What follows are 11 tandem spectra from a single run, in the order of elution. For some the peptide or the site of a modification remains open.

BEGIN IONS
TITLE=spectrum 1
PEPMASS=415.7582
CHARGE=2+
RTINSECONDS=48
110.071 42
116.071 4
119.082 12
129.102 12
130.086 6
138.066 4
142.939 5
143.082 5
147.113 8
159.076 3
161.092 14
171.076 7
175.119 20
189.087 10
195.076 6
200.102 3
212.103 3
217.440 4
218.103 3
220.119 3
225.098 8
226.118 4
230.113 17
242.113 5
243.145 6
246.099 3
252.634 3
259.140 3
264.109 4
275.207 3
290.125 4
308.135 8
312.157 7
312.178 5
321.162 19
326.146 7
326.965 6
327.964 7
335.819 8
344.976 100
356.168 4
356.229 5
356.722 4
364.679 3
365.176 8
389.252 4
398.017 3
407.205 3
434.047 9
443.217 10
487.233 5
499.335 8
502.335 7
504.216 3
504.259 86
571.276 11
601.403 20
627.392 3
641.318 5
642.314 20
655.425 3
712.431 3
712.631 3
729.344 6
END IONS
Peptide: TQVINKK
Certainty: very likely, 90%
Identified fragments: 601.403 y5, 230.113 b2, 129.102 y1-H2O, 147.113 y1, 312.157 b3-NH3, 502.335 y4, 130.086 y1-NH3, 389.252 y3, 356.722 y6-NH3++, 712.431 y6-NH3, 275.207 y2, 212.103 b2-H2O
Further peaks fit a co-eluting peptide: TSHPMTR [z=2] - 175.119 y1, 189.087 b2, 326.146 b3, 407.205 y3, 504.259 y4, 641.318 y5

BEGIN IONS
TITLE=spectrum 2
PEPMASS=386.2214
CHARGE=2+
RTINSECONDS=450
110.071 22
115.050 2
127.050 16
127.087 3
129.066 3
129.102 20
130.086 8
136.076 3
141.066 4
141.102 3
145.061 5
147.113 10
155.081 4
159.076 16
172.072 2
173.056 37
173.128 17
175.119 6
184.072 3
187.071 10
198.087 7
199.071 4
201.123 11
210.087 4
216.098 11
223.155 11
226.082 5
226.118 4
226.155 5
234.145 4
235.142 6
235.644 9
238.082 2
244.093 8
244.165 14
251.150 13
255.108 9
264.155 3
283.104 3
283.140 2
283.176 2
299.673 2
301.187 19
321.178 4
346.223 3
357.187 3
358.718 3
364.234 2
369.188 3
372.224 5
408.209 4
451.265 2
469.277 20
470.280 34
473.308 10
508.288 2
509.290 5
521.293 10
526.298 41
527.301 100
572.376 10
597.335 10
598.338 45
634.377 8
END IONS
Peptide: HLLSSSK
Certainty: very likely, 90%
Identified fragments: 110.071 imm H, 129.102 y1-H2O, 251.150 b2, 223.155 a2, 147.113 y1, 521.293 y5, 634.377 y6, 130.086 y1-NH3, 408.209 y4, 321.178 y3, 234.145 y2, 346.223 b3-H2O, 451.265 b4, 364.234 b3

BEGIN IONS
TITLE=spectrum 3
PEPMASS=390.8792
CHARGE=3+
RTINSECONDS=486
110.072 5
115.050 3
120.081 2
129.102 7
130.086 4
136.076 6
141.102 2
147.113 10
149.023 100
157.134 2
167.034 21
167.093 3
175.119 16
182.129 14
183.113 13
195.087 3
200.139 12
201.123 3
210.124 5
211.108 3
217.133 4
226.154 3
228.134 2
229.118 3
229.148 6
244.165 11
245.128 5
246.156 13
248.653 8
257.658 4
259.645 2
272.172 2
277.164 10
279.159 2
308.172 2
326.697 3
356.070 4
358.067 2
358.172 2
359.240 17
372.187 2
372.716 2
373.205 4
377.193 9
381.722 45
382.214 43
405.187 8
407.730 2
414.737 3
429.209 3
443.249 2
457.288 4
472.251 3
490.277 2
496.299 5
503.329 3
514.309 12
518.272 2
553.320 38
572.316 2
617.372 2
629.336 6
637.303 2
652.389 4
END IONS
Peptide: NK(+114.04)KDDPIAR
Certainty: likely, 65%
Not ruled out: NKK(+114.04)DDPIAR - long shot, 30%
Identified fragments for the leading candidate: 359.240 y3, 175.119 y1, 246.156 y2, 457.288 a3, 358.172 b5++

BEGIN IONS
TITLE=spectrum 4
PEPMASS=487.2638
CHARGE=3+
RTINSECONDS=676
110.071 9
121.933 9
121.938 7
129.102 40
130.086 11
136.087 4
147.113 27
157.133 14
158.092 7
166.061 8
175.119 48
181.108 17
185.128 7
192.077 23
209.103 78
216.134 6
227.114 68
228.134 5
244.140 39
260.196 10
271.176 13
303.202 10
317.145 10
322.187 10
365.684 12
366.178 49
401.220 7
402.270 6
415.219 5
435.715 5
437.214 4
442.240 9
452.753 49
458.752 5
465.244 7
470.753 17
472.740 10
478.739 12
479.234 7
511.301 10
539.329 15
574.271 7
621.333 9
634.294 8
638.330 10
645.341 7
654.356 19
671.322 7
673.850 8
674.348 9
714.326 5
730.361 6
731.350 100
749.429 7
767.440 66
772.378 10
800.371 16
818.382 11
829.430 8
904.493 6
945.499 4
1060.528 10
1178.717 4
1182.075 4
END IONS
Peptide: LASKDDEAK(+114.04)QIK
Certainty: very likely, 90%
Identified fragments: 129.102 y1-H2O, 147.113 y1, 157.133 a2, 130.086 y1-NH3, 260.196 y2, 1060.528 y8, 638.330 y10++, 674.348 y11++ 13C, 673.850 y11++, 185.128 b2, 945.499 y7
Further peaks fit a co-eluting peptide: SRPGLC(+57.02)ER [z=2] - 175.119 y1, 244.140 b2, 511.301 b5, 634.294 y5, 731.350 y6, 800.371 b7

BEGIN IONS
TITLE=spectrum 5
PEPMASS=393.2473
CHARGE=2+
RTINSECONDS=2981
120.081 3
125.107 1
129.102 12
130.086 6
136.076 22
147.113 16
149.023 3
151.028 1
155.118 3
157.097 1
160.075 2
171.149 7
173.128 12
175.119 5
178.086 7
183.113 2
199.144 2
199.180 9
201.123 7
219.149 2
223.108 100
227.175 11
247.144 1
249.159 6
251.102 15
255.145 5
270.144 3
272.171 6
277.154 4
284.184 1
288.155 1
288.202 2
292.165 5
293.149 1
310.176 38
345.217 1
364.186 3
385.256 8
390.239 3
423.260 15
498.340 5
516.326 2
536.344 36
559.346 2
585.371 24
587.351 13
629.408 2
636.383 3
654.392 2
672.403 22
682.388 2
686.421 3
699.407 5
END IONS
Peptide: LSSLLPR
Certainty: very likely, 90%
Not ruled out: LSSILPR - long shot, 10%
Identified fragments for the leading candidate: 585.371 y5, 672.403 y6, 173.128 a2, 385.256 y3, 201.123 b2, 272.171 y2, 255.145 y2-NH3, 175.119 y1, 498.340 y4, 270.144 b3-H2O, 183.113 b2-H2O, 654.392 y6-H2O, 284.184 y5-H2O++, 288.155 b3

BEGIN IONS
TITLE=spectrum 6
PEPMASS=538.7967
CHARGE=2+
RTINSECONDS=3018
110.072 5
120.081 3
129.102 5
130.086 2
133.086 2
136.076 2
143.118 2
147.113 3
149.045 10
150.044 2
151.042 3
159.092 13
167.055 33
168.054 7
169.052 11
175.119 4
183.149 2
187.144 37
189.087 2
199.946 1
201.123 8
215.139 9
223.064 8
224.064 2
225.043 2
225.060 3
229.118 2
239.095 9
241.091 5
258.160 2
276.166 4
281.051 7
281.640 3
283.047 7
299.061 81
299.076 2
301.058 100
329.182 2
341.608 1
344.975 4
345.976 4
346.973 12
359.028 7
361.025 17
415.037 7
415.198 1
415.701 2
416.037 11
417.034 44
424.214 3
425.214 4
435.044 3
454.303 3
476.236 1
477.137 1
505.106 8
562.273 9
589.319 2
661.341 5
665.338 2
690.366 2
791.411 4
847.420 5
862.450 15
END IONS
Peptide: TIATTLEEAK
Certainty: very likely, 90%
Identified fragments: 187.144 a2, 862.450 y8, 215.139 b2, 201.123 y2-NH3, 129.102 y1-H2O, 791.411 y7, 147.113 y1, 690.366 y6, 329.182 y3-H2O, 130.086 y1-NH3, 589.319 y5, 476.236 y4
Further peaks fit a co-eluting peptide: DIWVHSYR [z=2] - 175.119 y1, 229.118 b2, 415.198 b3, 425.214 y3, 562.273 y4, 661.341 y5, 847.420 y6

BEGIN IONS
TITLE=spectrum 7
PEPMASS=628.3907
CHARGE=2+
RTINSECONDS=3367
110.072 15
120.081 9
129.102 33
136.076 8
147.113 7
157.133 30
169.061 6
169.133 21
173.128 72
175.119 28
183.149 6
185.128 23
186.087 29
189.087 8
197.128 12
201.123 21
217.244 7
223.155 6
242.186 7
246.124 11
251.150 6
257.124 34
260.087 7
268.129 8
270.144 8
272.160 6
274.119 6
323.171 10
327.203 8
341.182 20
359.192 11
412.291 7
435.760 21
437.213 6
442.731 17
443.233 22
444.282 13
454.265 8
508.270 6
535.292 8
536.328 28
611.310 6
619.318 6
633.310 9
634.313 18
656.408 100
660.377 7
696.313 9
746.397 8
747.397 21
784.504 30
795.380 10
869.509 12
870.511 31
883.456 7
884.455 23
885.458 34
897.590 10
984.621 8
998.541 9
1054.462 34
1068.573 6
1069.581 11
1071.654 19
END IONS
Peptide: ALSSLKPALISR
Certainty: near certain, 99%
Identified fragments: 656.408 y6, 784.504 y7, 157.133 a2, 175.119 y1, 536.328 y10++, 185.128 b2, 341.182 b4-H2O, 1071.654 y10, 359.192 b4, 897.590 y8, 984.621 y9, 454.265 b5-H2O, 272.160 b3

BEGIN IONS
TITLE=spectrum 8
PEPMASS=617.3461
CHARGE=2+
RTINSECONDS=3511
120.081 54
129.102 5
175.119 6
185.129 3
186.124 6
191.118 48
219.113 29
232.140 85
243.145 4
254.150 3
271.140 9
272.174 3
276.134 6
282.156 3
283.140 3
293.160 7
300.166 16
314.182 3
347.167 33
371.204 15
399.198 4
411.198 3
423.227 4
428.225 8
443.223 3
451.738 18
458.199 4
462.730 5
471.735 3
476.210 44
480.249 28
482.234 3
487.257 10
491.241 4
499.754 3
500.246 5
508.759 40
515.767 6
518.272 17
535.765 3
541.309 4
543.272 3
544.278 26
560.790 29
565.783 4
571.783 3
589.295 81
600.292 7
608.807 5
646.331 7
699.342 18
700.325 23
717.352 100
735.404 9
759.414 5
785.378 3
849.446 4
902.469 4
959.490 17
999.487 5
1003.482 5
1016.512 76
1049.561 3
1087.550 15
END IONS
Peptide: LASLNPYAASVK
Certainty: very likely, 90%
Identified fragments: 735.404 y7, 129.102 y1-H2O, 849.446 y8, 254.150 b3-H2O, 1049.561 y10, 185.129 b2

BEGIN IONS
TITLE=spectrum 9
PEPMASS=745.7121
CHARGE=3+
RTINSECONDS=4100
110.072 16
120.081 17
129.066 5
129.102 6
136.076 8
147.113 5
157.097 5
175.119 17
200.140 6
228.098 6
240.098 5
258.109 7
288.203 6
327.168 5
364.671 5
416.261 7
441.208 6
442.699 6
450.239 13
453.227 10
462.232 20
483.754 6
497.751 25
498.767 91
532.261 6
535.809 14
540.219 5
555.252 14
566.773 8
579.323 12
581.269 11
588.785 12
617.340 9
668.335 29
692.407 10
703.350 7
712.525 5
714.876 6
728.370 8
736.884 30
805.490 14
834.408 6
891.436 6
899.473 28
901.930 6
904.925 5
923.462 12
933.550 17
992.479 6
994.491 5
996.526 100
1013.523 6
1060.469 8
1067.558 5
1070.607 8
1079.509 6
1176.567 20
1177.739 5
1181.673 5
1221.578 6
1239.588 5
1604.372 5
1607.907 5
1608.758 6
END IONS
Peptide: STTHQLPSAASSAPPVENVWR
Certainty: very likely, 90%
Identified fragments: 996.526 y8, 498.767 y8++, 668.335 b6, 899.473 y7, 497.751 b10++, 462.232 b9++, 175.119 y1, 110.072 imm H, 555.252 b5, 450.239 y7++, 923.462 b9, 453.227 b9-H2O++, 703.350 y5, 1221.578 b13-H2O, 532.261 b11-H2O++, 834.408 b8-H2O, 994.491 b10, 1067.558 y9, 327.168 internal PSAA, 1239.588 b13
Further peaks fit a co-eluting peptide: EQYHQLLYGALR [z=2] - 258.109 b2, 288.203 y2, 416.261 y4, 579.323 y5, 692.407 y6, 805.490 y7, 933.550 y8, 1070.607 y9

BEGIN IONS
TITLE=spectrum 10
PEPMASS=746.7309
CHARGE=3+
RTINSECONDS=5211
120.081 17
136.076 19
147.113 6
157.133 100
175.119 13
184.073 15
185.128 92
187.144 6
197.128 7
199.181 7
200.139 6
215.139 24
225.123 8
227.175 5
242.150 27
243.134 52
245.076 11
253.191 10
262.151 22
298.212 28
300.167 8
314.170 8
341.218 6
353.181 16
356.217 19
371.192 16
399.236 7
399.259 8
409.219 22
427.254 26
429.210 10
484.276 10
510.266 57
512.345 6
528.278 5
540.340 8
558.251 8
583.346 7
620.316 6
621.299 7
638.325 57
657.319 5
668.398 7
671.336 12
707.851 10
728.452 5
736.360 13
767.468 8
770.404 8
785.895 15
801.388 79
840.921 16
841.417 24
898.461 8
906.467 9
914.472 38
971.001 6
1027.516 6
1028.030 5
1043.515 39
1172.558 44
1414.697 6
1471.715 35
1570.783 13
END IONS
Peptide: ALLELQVGK(+114.04)EELYQTFSR
Certainty: near certain, 99%
Identified fragments: 157.133 a2, 185.128 b2, 801.388 y6, 510.266 y4, 638.325 y5, 243.134 internal LE, 1172.558 y9, 1043.515 y8, 914.472 y7, 1471.715 y11, 298.212 b3, 242.150 internal LQ, 427.254 b4, 215.139 internal LE-CO, 841.417 y13-NH3++, 409.219 y3, 262.151 y2, 136.076 imm Y, 356.217 internal LLE, 120.081 imm F, 371.192 internal ELQ, 353.181 internal ELQ-H2O, 840.921 y13-H2O++, 785.895 y12++, 175.119 y1, 736.360 y11++, 1570.783 y12, 707.851 y10++, 429.210 internal GK(+114.04)E, 484.276 internal LELQ, 906.467 y14++, 540.340 b5, 300.167 internal GK(+114.04), 225.123 internal LE-H2O, 558.251 internal GK(+114.04)EE, 767.468 b7, 399.259 a4, 399.236 internal VGK(+114.04), 668.398 b6, 621.299 y5-NH3, 199.181 internal LL-CO, 1414.697 y10, 341.218 internal LQV, 620.316 y5-H2O, 512.345 a5, 528.278 internal VGK(+114.04)E, 227.175 internal LL

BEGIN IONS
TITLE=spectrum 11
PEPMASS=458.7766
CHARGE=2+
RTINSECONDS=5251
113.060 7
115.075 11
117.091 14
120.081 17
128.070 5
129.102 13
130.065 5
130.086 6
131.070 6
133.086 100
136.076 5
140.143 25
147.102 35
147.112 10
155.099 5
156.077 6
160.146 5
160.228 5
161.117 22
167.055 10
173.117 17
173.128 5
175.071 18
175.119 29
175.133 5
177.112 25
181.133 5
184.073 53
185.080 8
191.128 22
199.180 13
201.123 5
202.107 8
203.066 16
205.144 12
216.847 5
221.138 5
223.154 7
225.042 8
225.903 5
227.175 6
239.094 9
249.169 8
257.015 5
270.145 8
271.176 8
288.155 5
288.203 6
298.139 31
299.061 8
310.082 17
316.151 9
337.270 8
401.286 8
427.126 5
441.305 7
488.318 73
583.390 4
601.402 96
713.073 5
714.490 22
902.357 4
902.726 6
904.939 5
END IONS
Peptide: DSILSLLR
Certainty: near certain, 99%
Identified fragments: 601.402 y5, 488.318 y4, 298.139 b3-H2O, 175.119 y1, 714.490 y6, 175.071 a2, 203.066 b2, 316.151 b3, 271.176 y2-NH3, 401.286 y3, 288.203 y2, 288.155 a3, 583.390 y5-H2O

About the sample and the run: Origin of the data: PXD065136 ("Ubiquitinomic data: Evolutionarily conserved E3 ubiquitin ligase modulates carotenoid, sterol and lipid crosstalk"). The biological material was derived from Phaffia rhodozyma. Experimental condition: strain: CBS 6938; material: cells; time: 12 h culture; extract: K-ε-GG ubiquitin remnant peptide enrichment. The peptides come from proteins digested with trypsin. Recorded with HCD fragmentation (instrument: Q Exactive HF-X).